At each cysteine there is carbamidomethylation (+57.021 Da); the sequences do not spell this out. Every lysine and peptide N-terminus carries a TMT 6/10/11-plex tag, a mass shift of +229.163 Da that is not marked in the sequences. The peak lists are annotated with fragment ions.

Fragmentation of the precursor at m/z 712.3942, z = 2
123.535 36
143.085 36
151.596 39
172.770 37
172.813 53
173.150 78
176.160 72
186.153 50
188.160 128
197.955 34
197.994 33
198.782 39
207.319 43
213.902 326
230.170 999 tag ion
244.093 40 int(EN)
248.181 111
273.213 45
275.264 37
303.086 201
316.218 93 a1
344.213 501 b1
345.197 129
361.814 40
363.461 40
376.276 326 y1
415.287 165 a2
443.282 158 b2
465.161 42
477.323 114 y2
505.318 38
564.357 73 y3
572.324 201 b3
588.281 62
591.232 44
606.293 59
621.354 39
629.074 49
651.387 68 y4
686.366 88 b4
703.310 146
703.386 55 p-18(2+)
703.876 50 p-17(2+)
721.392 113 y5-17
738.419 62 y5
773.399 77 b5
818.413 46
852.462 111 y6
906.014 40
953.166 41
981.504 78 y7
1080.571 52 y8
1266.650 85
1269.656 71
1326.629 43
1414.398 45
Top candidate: NVENSSSTK - very high
Modifications: only the fixed ones
Calculated monoisotopic mass: 1422.7720 Da
Mass error: +1.3 ppm
Observed mass: 1422.774 Da
Specificity: one end was not made by the enzyme

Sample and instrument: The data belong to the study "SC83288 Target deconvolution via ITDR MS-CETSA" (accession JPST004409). The sample was sourced from Plasmodium falciparum. Enzyme: trypsin. Instrument: Q Exactive (fragmentation by HCD).